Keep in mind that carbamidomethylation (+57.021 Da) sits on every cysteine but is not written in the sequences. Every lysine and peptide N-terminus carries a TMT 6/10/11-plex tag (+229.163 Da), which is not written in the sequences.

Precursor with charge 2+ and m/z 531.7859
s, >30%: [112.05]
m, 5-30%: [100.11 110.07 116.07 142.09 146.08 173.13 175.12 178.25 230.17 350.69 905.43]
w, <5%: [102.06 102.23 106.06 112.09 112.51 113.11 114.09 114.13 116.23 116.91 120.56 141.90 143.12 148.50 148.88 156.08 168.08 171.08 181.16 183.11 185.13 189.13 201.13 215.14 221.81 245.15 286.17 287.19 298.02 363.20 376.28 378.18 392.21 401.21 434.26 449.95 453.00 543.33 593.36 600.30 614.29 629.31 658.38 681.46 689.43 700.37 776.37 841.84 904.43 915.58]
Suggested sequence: GFHETSR
Match confidence: probable, 90%
Next best: none close
Modifications: only the fixed ones; Chemical formula: C43[13C]4H72N13[15N]O14; Calculated mass: 1061.5457 Da; Precursor mass error: +10.9 ppm; Cleavages seen: 5 of 6; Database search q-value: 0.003; Source protein: Adenosylcobinamide-GDP ribazoletransferase (cobS, Q24VN7); Protein positions: 172-178; Organism: Desulfitobacterium hafniense; Cleavage: one end was not made by the enzyme
Peaks accounted for: {"102.06": "imm(E)", "110.07": "imm(H)", "112.09": "imm(R-NH3)", "175.12": "y1", "230.17": "cleaved tag", "287.19": "b1", "350.69": "b4 2+", "363.20": "y3", "392.21": "b5-H2O 2+", "401.21": "b5 2+", "434.26": "b2", "543.33": "a3", "629.31": "y5", "700.37": "b4", "776.37": "y6"}

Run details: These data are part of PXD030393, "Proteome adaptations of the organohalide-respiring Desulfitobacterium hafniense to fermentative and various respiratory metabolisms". The origin of the sample is Desulfitobacterium hafniense DCB-2. Sample conditions: strain: DCB-2; material: cells; extract: OFF-Gel peptide fraction; fraction: 10. The protease here was trypsin. The instrument in this experiment was Orbitrap Fusion Lumos; ions were fragmented by HCD.